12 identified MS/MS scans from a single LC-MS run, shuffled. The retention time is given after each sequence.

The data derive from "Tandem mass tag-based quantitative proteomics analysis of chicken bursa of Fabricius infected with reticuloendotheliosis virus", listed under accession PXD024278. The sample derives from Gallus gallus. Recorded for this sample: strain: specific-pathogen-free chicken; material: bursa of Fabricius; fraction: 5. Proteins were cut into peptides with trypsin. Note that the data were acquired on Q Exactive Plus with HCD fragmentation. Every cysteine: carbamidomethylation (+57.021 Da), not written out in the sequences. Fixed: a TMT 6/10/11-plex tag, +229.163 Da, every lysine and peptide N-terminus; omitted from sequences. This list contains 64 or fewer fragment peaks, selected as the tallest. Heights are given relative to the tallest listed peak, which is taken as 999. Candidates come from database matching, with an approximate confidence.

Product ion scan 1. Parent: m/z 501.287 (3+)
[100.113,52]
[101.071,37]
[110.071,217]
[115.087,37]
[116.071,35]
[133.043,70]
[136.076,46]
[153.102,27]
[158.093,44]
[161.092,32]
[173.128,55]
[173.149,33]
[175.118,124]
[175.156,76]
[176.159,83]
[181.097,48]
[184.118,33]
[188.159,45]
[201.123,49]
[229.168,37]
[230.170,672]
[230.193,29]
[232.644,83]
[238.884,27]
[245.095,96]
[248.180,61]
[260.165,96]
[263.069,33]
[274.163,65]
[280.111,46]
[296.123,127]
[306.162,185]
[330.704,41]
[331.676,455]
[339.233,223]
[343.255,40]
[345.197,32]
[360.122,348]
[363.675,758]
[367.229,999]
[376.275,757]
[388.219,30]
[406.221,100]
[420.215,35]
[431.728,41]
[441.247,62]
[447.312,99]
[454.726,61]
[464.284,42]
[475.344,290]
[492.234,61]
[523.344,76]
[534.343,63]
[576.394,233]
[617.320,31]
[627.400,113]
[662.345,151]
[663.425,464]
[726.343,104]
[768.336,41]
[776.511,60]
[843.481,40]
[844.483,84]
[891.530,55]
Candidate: HPM(+15.99)DLSTVK, 99%
Peak assignments:
- y1, 376.275
- y2, 475.344
- y3, 576.394
- y4, 663.425
- y5, 776.511
- y6, 891.530
- b1, 367.229
- b1^2, 184.118
- b2, 464.284
- b2^2, 232.644
- b3^2, 306.162
- b4, 726.343
- b4^2, 363.675
- b5^2, 420.215
- b4-64, 662.345
- b6-18^2, 454.726
- a1, 339.233
- int(LS-28), 173.128
- int(LS), 201.123
- int(PM(+15.99)), 245.095
- int(M(+15.99)D), 263.069
- int(PM(+15.99)D), 360.122
- imm(H), 110.071
- whole tag, 230.170
Retention time: 13.7 min

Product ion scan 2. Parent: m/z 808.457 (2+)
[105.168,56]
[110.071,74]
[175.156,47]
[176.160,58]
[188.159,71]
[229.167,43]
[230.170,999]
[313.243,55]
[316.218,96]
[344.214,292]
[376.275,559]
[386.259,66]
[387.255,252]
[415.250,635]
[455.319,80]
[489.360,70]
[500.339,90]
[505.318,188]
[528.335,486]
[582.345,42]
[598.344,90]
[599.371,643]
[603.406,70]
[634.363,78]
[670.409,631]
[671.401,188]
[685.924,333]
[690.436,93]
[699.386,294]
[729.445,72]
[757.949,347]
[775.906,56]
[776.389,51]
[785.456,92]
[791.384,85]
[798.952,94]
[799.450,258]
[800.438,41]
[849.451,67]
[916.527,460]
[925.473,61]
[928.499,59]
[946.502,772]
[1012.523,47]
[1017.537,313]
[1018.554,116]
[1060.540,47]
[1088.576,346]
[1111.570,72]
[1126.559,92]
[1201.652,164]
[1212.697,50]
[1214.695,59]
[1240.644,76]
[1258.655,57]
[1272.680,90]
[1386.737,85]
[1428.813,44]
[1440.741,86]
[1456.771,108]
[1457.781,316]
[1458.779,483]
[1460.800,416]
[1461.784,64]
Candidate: NAIAAPSQEEK, 99%
Peak assignments:
- y1, 376.275
- y2, 505.318
- y3, 634.363
- y5, 849.451
- y6, 946.502
- y7, 1017.537
- y8, 1088.576
- y9, 1201.652
- b1, 344.214
- b2, 415.250
- b3, 528.335
- b4, 599.371
- b5, 670.409
- b10, 1240.644
- y6-18, 928.499
- b4-17, 582.345
- a1, 316.218
- a2, 387.255
- a3, 500.339
- p-18^2, 799.450
- whole tag, 230.170
Retention time: 14.7 min

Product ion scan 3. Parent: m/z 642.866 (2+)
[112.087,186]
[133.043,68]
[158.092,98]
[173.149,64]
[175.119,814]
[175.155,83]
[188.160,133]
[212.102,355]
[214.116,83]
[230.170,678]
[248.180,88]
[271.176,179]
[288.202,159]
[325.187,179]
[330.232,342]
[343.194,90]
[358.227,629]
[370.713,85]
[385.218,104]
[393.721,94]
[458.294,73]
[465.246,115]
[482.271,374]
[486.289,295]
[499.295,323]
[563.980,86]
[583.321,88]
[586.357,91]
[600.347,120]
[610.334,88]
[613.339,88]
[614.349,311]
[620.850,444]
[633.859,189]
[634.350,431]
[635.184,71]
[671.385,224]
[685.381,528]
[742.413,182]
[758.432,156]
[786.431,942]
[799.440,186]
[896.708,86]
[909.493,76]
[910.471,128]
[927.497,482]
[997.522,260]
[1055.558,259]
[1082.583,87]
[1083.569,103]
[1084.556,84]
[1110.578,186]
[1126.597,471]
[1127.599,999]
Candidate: QQQATPNLR, 99%
Peak assignments:
- y1, 175.119
- y2, 288.202
- y4, 499.295
- y5, 600.347
- y6, 671.385
- y7, 799.440
- y8, 927.497
- b1, 358.227
- b2, 486.289
- b3, 614.349
- b4, 685.381
- b5, 786.431
- b7, 997.522
- y1-17, 158.092
- y2-17, 271.176
- y3-17, 385.218
- y4-17, 482.271
- y5-17, 583.321
- y8-18, 909.493
- y8-17, 910.471
- a1, 330.232
- a2, 458.294
- a3, 586.357
- a5, 758.432
- p-18^2, 633.859
- p-17^2, 634.350
- int(PN), 212.102
- int(PNL), 325.187
- imm(R-17), 112.087
- whole tag, 230.170
Retention time: 10.5 min

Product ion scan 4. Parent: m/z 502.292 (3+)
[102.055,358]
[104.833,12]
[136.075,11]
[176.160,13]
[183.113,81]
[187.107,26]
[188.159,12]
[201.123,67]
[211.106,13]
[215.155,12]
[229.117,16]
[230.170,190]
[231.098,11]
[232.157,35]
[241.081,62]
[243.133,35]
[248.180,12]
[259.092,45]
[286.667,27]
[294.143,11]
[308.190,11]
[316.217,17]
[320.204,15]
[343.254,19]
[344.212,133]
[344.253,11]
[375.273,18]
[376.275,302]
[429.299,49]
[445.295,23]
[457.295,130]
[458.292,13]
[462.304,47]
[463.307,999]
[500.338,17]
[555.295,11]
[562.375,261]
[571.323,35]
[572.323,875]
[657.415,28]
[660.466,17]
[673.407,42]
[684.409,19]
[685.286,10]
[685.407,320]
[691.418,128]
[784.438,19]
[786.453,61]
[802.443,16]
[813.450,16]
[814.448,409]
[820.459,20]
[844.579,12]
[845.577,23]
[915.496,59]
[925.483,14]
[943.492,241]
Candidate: NIDLEEVSK, 99%
Peak assignments:
- y1, 376.275
- y2, 463.307
- y2^2, 232.157
- y3, 562.375
- y4, 691.418
- y5, 820.459
- b1, 344.212
- b2, 457.295
- b3, 572.323
- b4, 685.407
- b5, 814.448
- b6, 943.492
- y2-18, 445.295
- y4-18, 673.407
- y5-18, 802.443
- b3-17, 555.295
- b6-18, 925.483
- a1, 316.217
- a2, 429.299
- a4, 657.415
- a5, 786.453
- a6, 915.496
- int(VS), 187.107
- int(ID-28), 201.123
- int(ID), 229.117
- int(EE-28), 231.098
- int(EE-18), 241.081
- int(LE), 243.133
- int(EE), 259.092
- imm(E), 102.055
- whole tag, 230.170
Retention time: 22.8 min

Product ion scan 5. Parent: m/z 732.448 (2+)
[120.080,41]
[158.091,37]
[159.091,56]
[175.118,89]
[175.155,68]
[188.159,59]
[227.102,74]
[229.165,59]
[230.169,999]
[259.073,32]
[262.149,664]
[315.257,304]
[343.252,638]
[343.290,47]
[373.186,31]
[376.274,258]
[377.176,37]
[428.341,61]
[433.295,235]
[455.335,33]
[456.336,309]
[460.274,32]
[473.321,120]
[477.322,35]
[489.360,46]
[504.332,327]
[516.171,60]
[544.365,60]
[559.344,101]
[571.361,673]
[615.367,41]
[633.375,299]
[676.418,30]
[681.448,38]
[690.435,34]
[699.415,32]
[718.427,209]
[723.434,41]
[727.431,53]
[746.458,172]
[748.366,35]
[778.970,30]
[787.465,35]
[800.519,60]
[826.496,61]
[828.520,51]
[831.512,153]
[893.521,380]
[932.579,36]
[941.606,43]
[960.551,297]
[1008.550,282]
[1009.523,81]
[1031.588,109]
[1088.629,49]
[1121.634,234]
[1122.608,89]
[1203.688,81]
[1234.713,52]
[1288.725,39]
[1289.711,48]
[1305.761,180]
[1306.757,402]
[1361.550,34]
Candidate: LIDFLEAGK, 99%
Peak assignments:
- y1, 376.274
- y2, 433.295
- y3, 504.332
- y4, 633.375
- y5, 746.458
- y6, 893.521
- y7, 1008.550
- y8, 1121.634
- b1, 343.252
- b2, 456.336
- b3, 571.361
- b4, 718.427
- b5, 831.512
- b6, 960.551
- b7, 1031.588
- y4-18, 615.367
- a1, 315.257
- a2, 428.341
- a4, 690.435
- p-18^2, 723.434
- imm(F), 120.080
- whole tag, 230.169
Retention time: 34.0 min

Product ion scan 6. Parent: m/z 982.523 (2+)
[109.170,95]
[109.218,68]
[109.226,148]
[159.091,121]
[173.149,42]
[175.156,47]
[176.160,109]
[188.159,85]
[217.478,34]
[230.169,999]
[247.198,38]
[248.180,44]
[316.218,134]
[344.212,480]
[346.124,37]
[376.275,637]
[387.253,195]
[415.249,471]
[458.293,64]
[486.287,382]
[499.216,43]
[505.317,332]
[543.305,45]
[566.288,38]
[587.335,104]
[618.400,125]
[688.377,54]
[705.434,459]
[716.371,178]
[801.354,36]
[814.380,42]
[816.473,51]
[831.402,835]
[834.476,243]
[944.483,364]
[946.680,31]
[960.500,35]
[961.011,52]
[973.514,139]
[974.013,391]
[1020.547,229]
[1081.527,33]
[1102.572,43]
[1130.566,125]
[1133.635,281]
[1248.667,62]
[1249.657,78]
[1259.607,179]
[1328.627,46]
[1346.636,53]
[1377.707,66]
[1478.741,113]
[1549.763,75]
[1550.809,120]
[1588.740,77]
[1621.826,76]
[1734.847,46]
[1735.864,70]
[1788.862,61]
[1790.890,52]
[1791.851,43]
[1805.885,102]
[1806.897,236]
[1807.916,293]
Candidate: NAATEDLWESLEK, 99%
Peak assignments:
- y1, 376.275
- y2, 505.317
- y3, 618.400
- y4, 705.434
- y5, 834.476
- y6, 1020.547
- y7, 1133.635
- y8, 1248.667
- y9, 1377.707
- y10, 1478.741
- b1, 344.212
- b2, 415.249
- b3, 486.287
- b4, 587.335
- b5, 716.371
- b6, 831.402
- b7, 944.483
- b8, 1130.566
- b9, 1259.607
- b10, 1346.636
- b6-17, 814.380
- b10-18, 1328.627
- a1, 316.218
- a2, 387.253
- a3, 458.293
- a5, 688.377
- a8, 1102.572
- p-18^2, 973.514
- p-17^2, 974.013
- int(TED), 346.124
- imm(W), 159.091
- whole tag, 230.169
Retention time: 29.6 min

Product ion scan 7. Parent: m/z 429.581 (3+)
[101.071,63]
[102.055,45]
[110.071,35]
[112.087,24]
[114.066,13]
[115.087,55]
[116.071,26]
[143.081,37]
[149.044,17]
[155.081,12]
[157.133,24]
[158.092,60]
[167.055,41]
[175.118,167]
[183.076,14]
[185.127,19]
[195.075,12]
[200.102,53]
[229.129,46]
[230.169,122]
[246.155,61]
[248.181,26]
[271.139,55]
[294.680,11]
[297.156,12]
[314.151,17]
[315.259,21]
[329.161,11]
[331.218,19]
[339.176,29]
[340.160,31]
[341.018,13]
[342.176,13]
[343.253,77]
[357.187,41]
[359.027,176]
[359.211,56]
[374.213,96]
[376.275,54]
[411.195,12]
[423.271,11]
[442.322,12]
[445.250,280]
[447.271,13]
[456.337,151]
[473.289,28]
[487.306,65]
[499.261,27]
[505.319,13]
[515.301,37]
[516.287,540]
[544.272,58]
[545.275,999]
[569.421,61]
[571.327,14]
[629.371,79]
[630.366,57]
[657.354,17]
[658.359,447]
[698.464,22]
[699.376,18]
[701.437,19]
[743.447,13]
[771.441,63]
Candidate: EADLLAAQAR, 99%
Peak assignments:
- y1, 175.118
- y2, 246.155
- y3, 374.213
- y4, 445.250
- y5, 516.287
- y6, 629.371
- b1, 359.211
- b3, 545.275
- b4, 658.359
- b5, 771.441
- y1-17, 158.092
- y2-17, 229.129
- y3-17, 357.187
- y5-17, 499.261
- a1, 331.218
- a4, 630.366
- a5, 743.447
- int(AA-28), 115.087
- int(AA), 143.081
- int(LA-28), 157.133
- int(LA), 185.127
- int(AQ), 200.102
- int(AAQ), 271.139
- int(AAQA), 342.176
- imm(Q), 101.071
- imm(E), 102.055
- imm(R-17), 112.087
- whole tag, 230.169
Retention time: 18.5 min

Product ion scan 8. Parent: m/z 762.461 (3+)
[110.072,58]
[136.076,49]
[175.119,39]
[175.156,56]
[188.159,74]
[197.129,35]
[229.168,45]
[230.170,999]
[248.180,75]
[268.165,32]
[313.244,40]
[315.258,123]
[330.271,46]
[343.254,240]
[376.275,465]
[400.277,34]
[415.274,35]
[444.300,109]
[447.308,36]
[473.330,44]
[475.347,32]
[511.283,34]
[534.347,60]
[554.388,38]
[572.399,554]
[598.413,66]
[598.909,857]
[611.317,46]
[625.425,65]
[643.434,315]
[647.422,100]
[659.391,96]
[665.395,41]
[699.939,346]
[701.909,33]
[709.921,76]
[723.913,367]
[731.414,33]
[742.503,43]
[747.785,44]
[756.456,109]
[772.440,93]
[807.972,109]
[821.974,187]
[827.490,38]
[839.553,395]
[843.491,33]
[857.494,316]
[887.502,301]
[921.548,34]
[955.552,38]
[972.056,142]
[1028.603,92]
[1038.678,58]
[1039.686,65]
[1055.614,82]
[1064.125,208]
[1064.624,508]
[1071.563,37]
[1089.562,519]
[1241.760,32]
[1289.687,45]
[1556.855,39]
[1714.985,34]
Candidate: LTQSLDSDKPVAPVK, 99%
Peak assignments:
- y1, 376.275
- y2, 475.347
- y3, 572.399
- y4, 643.434
- y5, 742.503
- y6, 839.553
- y7^2, 598.909
- y9^2, 699.939
- y13^2, 921.548
- y14^2, 972.056
- b1, 343.254
- b2, 444.300
- b4, 659.391
- b6, 887.502
- b8, 1089.562
- b9^2, 723.913
- b10^2, 772.440
- b11^2, 821.974
- b12^2, 857.494
- b14^2, 955.552
- y3-18, 554.388
- y4-18, 625.425
- y8-18^2, 647.422
- a1, 315.258
- p-18^3, 756.456
- int(PV), 197.129
- int(PVA), 268.165
- whole tag, 230.170
Retention time: 23.4 min

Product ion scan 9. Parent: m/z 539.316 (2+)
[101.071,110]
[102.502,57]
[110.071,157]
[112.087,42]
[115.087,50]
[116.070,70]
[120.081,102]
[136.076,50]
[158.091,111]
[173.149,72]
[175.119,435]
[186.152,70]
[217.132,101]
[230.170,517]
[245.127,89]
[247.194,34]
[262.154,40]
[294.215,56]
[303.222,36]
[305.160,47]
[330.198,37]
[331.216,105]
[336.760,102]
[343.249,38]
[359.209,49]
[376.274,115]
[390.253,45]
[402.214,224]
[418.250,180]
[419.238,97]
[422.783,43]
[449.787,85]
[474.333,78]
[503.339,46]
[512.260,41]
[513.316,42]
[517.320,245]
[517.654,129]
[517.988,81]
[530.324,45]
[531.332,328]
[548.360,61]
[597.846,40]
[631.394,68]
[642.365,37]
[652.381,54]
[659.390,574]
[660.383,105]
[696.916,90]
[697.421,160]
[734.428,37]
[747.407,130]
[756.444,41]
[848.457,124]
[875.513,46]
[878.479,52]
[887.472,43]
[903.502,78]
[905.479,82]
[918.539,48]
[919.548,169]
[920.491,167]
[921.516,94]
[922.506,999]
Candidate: TSIQPFR, 99%
Peak assignments:
- y1, 175.119
- y3, 419.238
- y5, 660.383
- y6, 747.407
- b1, 331.216
- b2, 418.250
- b3, 531.332
- b4, 659.390
- b5, 756.444
- b6, 903.502
- y1-17, 158.091
- y2-17, 305.160
- y3-17, 402.214
- b3-18, 513.316
- b4-17, 642.365
- a1, 303.222
- a2, 390.253
- a3, 503.339
- a4, 631.394
- a6, 875.513
- imm(Q), 101.071
- imm(R-17), 112.087
- imm(F), 120.081
- whole tag, 230.170
Retention time: 17.7 min

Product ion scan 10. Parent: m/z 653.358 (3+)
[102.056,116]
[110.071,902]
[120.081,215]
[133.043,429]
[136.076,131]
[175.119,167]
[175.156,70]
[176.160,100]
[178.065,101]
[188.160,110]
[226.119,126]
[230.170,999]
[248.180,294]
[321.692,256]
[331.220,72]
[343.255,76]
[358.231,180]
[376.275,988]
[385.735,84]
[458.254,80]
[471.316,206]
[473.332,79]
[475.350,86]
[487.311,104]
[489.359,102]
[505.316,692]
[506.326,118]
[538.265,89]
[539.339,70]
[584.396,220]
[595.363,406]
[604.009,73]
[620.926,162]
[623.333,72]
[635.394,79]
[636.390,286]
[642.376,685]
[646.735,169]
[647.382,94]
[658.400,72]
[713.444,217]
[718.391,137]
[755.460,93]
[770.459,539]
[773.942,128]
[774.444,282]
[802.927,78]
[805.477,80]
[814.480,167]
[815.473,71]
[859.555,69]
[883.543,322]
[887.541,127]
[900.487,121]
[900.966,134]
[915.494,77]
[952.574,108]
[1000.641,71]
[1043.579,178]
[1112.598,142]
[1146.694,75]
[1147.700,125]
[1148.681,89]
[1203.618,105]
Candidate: QILEGLCCLHEK, 99%
Peak assignments:
- y1, 376.275
- y2, 505.316
- y3, 642.376
- y3^2, 321.692
- y4, 755.460
- y5, 915.494
- y5^2, 458.254
- y6^2, 538.265
- b1, 358.231
- b2, 471.316
- b3, 584.396
- b4, 713.444
- b5, 770.459
- b6, 883.543
- b7, 1043.579
- b8, 1203.618
- y2-18, 487.311
- imm(E), 102.056
- imm(H), 110.071
- imm(C(cam)), 133.043
- whole tag, 230.170
Retention time: 25.7 min

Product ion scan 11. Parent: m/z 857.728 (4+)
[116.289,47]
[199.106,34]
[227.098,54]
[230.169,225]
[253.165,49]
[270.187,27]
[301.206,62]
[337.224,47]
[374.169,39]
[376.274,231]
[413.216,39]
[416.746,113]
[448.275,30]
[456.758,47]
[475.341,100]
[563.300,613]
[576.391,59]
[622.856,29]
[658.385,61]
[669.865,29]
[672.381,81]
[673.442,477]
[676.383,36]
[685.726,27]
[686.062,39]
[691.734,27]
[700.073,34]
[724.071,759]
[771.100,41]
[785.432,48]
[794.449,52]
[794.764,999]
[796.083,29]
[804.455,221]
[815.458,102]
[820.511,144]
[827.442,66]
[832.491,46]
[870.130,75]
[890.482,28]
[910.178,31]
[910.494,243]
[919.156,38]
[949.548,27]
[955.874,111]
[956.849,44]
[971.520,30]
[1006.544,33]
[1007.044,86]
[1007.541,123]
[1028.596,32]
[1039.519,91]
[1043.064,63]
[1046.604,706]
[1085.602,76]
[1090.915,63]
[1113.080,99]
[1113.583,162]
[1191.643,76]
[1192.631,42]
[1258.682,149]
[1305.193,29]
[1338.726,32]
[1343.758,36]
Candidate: AFDLRPPFAVPEQKDPDPEFPTVK, 99%
Peak assignments:
- y1, 376.274
- y2, 475.341
- y3, 576.391
- y4, 673.442
- y4^2, 337.224
- y5, 820.511
- y6, 949.548
- y7, 1046.604
- y9, 1258.682
- y14^2, 1043.064
- y21^3, 955.874
- b1, 301.206
- b2, 448.275
- b3, 563.300
- b4, 676.383
- b5, 832.491
- b5^2, 416.746
- b9^2, 622.856
- b10, 1343.758
- b10^2, 672.381
- b12^2, 785.432
- b14^3, 685.726
- b15^2, 1085.602
- b15^3, 724.071
- b17^2, 1191.643
- b17^3, 794.764
- b19^3, 870.130
- b20^3, 919.156
- y7-18, 1028.596
- b5-17, 815.458
- b6-17^2, 456.758
- int(PT), 199.106
- int(PEF), 374.169
- int(PPFA), 413.216
- int(PEQKD), 827.442
- whole tag, 230.169
- b14^3+i, 686.062
Retention time: 30.3 min

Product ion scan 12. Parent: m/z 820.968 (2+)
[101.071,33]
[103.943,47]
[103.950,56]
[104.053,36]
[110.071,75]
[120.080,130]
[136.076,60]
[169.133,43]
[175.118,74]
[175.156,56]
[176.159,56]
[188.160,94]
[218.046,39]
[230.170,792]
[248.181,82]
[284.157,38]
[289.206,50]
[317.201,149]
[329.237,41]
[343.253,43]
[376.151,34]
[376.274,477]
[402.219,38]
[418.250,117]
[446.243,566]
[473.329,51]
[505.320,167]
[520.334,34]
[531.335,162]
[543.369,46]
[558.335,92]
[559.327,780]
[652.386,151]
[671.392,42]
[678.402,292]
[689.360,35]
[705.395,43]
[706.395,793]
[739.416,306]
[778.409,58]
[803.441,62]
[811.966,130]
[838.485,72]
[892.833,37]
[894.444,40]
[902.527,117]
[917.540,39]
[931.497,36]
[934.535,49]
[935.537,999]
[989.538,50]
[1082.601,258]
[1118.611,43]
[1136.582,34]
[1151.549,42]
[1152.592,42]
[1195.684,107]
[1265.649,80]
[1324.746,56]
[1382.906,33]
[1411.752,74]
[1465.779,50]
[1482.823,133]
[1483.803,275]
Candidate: SELFPVSFEK, 99%
Peak assignments:
- y1, 376.274
- y2, 505.320
- y3, 652.386
- y4, 739.416
- y5, 838.485
- y6, 935.537
- y7, 1082.601
- y8, 1195.684
- y9, 1324.746
- b1, 317.201
- b2, 446.243
- b3, 559.327
- b4, 706.395
- b5, 803.441
- b6, 902.527
- b7, 989.538
- b9, 1265.649
- b8-18, 1118.611
- a1, 289.206
- a2, 418.250
- a3, 531.335
- a4, 678.402
- p-18^2, 811.966
- int(PVS), 284.157
- imm(F), 120.080
- whole tag, 230.170
Retention time: 30.7 min